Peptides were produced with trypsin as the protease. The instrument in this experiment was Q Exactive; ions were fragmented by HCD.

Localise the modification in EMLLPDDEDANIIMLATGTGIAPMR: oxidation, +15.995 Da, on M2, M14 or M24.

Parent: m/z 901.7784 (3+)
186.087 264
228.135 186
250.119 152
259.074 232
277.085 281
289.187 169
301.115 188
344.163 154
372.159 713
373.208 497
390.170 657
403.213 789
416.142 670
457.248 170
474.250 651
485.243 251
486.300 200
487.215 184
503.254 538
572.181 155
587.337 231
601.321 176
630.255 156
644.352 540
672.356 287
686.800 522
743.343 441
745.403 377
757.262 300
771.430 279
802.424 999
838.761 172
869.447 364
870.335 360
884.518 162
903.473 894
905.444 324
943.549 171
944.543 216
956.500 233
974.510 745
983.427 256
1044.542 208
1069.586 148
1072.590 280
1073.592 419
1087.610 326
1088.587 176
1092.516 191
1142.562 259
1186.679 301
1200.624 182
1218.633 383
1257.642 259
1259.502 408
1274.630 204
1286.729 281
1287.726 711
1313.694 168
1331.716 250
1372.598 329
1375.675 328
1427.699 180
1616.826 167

b3 at 390.170, b4 at 503.254 and b11 at 1259.502 can be explained by M2 but not by M14. Checked against y3 at 403.213, y8 at 802.424 and y9 at 903.473: M2 fits, no fit for M24. The site is M2: EM(+15.99)LLPDDEDANIIMLATGTGIAPMR.

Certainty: high, 99%
Ion assignments: 186.087 [AN internal]; 228.135 [NI internal]; 259.074 [b2-H2O]; 277.085 [b2]; 301.115 [DAN internal]; 372.159 [b3-H2O]; 373.208 [y7 2+]; 390.170 [b3]; 403.213 [y3]; 474.250 [y4]; 485.243 [b4-H2O]; 503.254 [b4]; 572.181 [PDDED internal]; 587.337 [y5]; 644.352 [y6]; 745.403 [y7]; 802.424 [y8]; 903.473 [y9]; 956.500 [y10-H2O]; 974.510 [y10]; 1069.586 [y11-H2O]; 1092.516 [y21-NH3 2+]; 1200.624 [y12-H2O]; 1218.633 [y12]; 1259.502 [b11]; 1331.716 [y13]; 1372.598 [b12]